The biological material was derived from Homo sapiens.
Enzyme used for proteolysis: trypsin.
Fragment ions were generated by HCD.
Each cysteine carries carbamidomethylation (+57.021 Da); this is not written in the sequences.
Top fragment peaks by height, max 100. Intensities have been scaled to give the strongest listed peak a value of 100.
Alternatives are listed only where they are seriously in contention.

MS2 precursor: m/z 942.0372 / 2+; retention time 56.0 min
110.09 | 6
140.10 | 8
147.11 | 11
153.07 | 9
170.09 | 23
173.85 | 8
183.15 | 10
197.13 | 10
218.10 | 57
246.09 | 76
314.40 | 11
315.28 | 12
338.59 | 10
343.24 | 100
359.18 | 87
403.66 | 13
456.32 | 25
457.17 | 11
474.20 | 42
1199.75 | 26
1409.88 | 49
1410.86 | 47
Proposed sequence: NMIDPLGTSSLGLKLPVK
Probability correct: 90%
Modified residues: none | Formula: C84H147N21O25S | Calculated monoisotopic mass: 1882.0598 Da | Mass error: +0.0 ppm | Bonds covered: 7 of 17 | Source protein: Sodium- and chloride-dependent glycine transporter 2 (SLC6A5, Q9Y345) | Residues: 772-789 | Organism: Homo sapiens | Stretches of unproven order: N1-M2, P5-L6, G7-K14, P16-V17
Peak identities: 147.11 y(1), 343.24 y(3), 456.32 y(4), 1199.75 y(12), 1409.88 y(14), 246.09 b(2), 359.18 b(3), 474.20 b(4), 218.10 a(2), 197.13 int. PV